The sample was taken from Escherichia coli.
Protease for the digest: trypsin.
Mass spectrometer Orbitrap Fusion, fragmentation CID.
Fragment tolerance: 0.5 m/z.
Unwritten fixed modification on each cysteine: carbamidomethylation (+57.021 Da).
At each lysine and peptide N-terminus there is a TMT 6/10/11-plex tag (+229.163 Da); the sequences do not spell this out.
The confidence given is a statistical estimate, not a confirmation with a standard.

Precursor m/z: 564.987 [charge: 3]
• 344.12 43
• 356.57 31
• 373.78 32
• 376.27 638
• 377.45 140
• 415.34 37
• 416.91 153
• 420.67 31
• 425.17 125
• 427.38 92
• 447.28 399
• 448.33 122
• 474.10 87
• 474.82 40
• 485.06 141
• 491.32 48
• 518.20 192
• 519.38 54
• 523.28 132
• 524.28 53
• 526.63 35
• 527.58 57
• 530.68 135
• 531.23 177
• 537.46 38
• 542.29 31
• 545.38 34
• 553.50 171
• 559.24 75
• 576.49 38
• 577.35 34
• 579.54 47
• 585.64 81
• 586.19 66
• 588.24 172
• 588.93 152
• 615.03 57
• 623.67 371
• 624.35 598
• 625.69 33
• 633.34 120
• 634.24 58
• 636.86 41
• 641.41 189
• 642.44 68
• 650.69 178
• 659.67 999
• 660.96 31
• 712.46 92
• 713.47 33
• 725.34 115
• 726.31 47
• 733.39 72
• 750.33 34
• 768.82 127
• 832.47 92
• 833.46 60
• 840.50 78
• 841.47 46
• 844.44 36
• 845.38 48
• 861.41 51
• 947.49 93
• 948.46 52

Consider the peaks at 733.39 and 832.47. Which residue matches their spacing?
The observed gap, 99.08, agrees with the residue mass of valine (V), 99.07.

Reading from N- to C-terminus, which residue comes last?
That is lysine (K).

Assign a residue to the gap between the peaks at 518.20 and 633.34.
They sit 115.14 apart, and that matches aspartate (D) (residue mass 115.03).

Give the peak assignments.
y(1) +K = 376.27 | y(2) +A = 447.28 | y(3) +A = 518.20 | y(4) +D = 633.34 | y(6) +DL = 861.41 | b(5) = 733.39 | b(6) +V = 832.47 | b(6)^2 = 416.91 | b(7) +D = 947.49 | b(7)^2 = 474.10 | b(8)^2 +L = 531.23 | b(9)^2 +D = 588.24 | b(10)^2 +A = 623.67 | b(11)^2 +A = 659.67 | y(1) 13C = 377.45 | y(2) 13C = 448.33 | y(3) 13C = 519.38 | y(4) 13C = 634.24 | b(6) 13C = 833.46 | b(7) 13C = 948.46

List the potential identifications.
AGFNNVDLDAAK, probability 0.99

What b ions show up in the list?
b5, b6, b7, b8, b9, b10 and b11.